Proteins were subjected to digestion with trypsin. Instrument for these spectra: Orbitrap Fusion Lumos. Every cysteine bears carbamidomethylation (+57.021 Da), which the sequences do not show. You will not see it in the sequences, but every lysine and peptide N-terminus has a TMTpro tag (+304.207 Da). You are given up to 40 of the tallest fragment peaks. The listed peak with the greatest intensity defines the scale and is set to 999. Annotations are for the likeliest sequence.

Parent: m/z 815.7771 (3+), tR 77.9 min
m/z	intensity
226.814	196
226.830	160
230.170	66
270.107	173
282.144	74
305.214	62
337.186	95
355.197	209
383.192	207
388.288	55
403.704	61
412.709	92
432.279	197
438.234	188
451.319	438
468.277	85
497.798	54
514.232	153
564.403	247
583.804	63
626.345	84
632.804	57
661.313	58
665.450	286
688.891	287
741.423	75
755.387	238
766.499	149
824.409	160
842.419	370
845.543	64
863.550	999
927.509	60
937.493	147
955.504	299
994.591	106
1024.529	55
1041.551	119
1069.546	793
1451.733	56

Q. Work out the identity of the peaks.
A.
270.11,int PN[+0.9840]G
305.21,whole tag
383.19,int PN[+0.9840]GL
432.28,y_5++
451.32,y_1
468.28,b_1
497.80,y_6++
514.23,int PN[+0.9840]GLM
564.40,y_2
626.35,b_3
665.45,y_3
688.89,y_10++
755.39,b_4
766.50,y_4
824.41,b_5-H2O
842.42,b_5
845.54,y_5-H2O
863.55,y_5
927.51,a_6
937.49,b_6-H2O
955.50,b_6
994.59,y_6
1041.55,a_7
1069.55,b_7
1451.73,b_11

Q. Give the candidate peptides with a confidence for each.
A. YGTESLNPN[+0.9840]GLMPTTLK
Reliability: 95%
Runners-up: none

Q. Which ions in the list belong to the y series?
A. y1, y2, y3, y4, y5, y6 and y10.

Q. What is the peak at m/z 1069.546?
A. Ion b_7 is the peak at m/z 1069.546: the first 7 residues (YGTESLN), charge 1+.